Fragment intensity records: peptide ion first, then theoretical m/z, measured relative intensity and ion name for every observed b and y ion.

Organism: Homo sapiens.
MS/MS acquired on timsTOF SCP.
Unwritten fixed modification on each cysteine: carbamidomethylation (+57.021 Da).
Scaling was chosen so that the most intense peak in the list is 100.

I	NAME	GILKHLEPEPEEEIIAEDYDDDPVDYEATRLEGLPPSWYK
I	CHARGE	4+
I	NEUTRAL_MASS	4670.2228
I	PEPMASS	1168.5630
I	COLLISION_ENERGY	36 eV
mass/charge	norm. int.	annotation
662.435	26	b6
680.340	46	y5
751.380	79	b13++
759.409	20	y13++
791.477	42	b7
807.922	46	b14++
864.464	57	b15++
899.983	68	b16++
964.504	100	b17++
1017.573	50	b9
END

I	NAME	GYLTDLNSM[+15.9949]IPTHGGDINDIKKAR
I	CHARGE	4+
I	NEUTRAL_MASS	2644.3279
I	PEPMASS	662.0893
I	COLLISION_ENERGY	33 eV
mass/charge	norm. int.	annotation
334.176	37	b3
374.251	17	y3
435.224	26	b4
502.346	35	y4
593.831	43	y11++
615.430	65	y5
662.360	17	y12++
712.884	64	y13++
730.457	72	y6
761.410	57	y14++
817.952	100	y15++
844.500	30	y7
934.986	46	y17++
957.584	37	y8
992.007	65	y18++
1072.611	18	y9
1186.654	22	y11
END

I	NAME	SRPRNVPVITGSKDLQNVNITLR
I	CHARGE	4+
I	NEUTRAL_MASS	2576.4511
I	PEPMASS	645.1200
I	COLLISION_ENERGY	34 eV
mass/charge	norm. int.	annotation
288.203	28	y2
306.172	100	b5++
358.227	33	y6++
389.251	27	y3
404.233	31	b7++
453.767	65	b8++
497.294	29	b4
502.335	14	y4
510.309	7	b9++
535.819	34	y9++
560.833	48	b10++
589.344	63	b11++
611.337	37	b5
616.378	79	y5
632.860	32	b12++
696.907	21	b13++
710.406	60	b6
715.446	44	y6
754.421	73	b14++
807.458	27	b7
829.489	7	y7
836.473	39	y15++
934.534	34	y17++
957.548	18	y8
1457.807	7	y13
END

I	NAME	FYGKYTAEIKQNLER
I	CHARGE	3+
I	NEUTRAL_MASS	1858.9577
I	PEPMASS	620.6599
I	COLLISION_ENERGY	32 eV
mass/charge	norm. int.	annotation
304.162	48	y2
311.139	19	b2
330.163	13	b5++
368.160	41	b3
417.246	51	y3
450.767	60	y7++
480.727	7	b8++
496.255	25	b4
531.289	43	y4
537.269	44	b9++
601.330	35	y10++
659.319	8	b5
659.347	100	y5
682.862	26	y11++
722.367	42	b12++
746.910	38	y12++
775.420	51	y13++
778.909	25	b13++
787.442	21	y6
831.404	14	b7
856.952	34	y14++
900.526	12	y7
960.446	6	b8
1201.654	36	y10
END

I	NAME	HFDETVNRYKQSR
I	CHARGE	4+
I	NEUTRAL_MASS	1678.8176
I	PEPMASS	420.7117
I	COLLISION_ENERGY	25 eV
mass/charge	norm. int.	annotation
262.151	26	y2
285.135	41	b2
390.210	77	y3
400.162	39	b3
419.238	31	y6++
476.260	100	y7++
500.236	44	b8++
518.305	58	y4
525.794	63	y8++
529.204	31	b4
576.318	50	y9++
630.252	26	b5
681.368	47	y5
729.320	29	b6
951.512	21	y7
END

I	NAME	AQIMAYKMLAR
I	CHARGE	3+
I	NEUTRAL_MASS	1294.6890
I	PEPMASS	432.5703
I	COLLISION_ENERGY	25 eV
mass/charge	norm. int.	annotation
359.240	67	y3
426.742	63	y7++
490.281	61	y4
548.804	93	y9++
612.833	100	y10++
618.376	55	y5
781.439	77	y6
852.476	46	y7
END

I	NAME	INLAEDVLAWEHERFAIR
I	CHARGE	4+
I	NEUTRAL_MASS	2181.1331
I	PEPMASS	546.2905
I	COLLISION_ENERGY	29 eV
mass/charge	norm. int.	annotation
412.255	20	b4
464.759	100	y7++
529.281	68	y8++
541.298	84	b5
622.320	41	y9++
657.839	35	y10++
662.410	36	y5
714.381	24	y11++
755.393	27	b7
821.428	40	y13++
END

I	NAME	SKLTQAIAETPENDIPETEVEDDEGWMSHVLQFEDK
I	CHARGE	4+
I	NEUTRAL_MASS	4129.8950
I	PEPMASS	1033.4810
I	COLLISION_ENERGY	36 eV
mass/charge	norm. int.	annotation
262.140	75	y2
371.727	77	b7++
430.266	81	b4
471.766	60	b9++
508.264	30	y8++
522.290	53	b10++
538.251	45	y4
551.780	10	y9++
558.325	44	b5
570.817	58	b11++
629.362	58	b6
635.338	11	b12++
666.309	68	y5
692.359	34	b13++
738.851	52	y12++
742.446	100	b7
749.873	81	b14++
779.393	32	y6
803.372	49	y13++
806.415	68	b15++
813.483	16	b8
878.462	21	y7
942.525	16	b9
1015.521	42	y8
1032.454	29	y17++
1034.508	72	b19++
1043.573	39	b10
1096.976	8	y18++
1102.553	25	y9
1260.547	46	y21++
END

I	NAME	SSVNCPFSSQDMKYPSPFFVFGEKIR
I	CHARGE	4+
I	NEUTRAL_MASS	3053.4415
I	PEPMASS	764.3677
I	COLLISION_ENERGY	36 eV
mass/charge	norm. int.	annotation
274.140	51	b3
375.219	56	y6++
388.183	72	b4
416.298	50	y3
424.753	74	y7++
545.341	49	y4
548.213	43	b5
571.821	30	y9++
602.362	87	y5
620.348	64	y10++
645.266	22	b6
663.864	100	y11++
712.390	47	y12++
749.430	84	y6
792.334	18	b7
793.922	17	y13++
848.499	97	y7
857.969	64	y14++
923.490	83	y15++
995.567	36	y8
1030.448	36	b18++
1142.636	32	y9
1239.688	16	y10
END

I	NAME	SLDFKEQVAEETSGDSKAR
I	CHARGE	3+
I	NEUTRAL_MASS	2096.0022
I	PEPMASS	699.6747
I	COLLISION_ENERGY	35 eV
mass/charge	norm. int.	annotation
201.123	18	b2
246.156	37	y2
316.150	42	b3
360.682	43	b6++
360.685	48	y7++
374.251	36	y3
411.209	58	y8++
424.711	52	b7++
461.283	46	y4
463.219	51	b4
475.731	81	y9++
509.764	46	b9++
540.252	32	y10++
574.285	52	b10++
575.770	37	y11++
576.310	31	y5
625.305	29	y12++
633.331	38	y6
638.806	36	b11++
689.330	28	b12++
689.334	40	y13++
720.356	41	b6
720.363	32	y7
753.855	38	y14++
821.411	100	y8
848.415	31	b7
891.437	17	y16++
947.483	29	b8
950.454	51	y9
1079.496	25	y10
END

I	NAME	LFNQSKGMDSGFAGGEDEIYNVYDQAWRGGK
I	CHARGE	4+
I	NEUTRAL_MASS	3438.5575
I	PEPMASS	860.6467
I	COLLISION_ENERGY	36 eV
mass/charge	norm. int.	annotation
261.160	26	b2
302.172	55	y5++
375.203	49	b3
417.257	61	y4
503.261	40	b4
511.242	55	b9++
540.765	63	y9++
583.269	50	b11++
590.293	33	b5
590.299	26	y10++
603.336	35	y5
647.320	31	y11++
656.803	82	b12++
692.322	83	b13++
718.388	40	b6
720.832	33	b14++
728.852	48	y12++
749.343	25	b15++
775.410	15	b7
785.394	49	y13++
802.432	34	y7
849.915	48	y14++
906.450	17	b8
907.429	100	y15++
917.459	40	y8
971.950	25	y16++
1000.461	68	y17++
1021.477	26	b9
1028.972	47	y18++
1064.490	27	y19++
1080.522	7	y9
1165.531	26	b11
1166.535	22	y21++
1210.051	18	y22++
END

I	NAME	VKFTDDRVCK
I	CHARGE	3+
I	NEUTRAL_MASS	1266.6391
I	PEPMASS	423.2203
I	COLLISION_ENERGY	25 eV
mass/charge	norm. int.	annotation
339.174	94	y5++
375.239	53	b3
447.211	63	y7++
520.745	100	y8++
562.313	52	y4
584.793	99	y9++
677.340	92	y5
706.341	63	b6
792.367	85	y6
893.415	31	y7
END

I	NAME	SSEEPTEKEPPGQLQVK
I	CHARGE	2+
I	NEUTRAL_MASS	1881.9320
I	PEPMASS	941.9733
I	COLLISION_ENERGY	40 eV
mass/charge	norm. int.	annotation
487.324	49	y4
530.209	100	b5
672.404	43	y6
769.457	57	y7
866.509	55	y8
END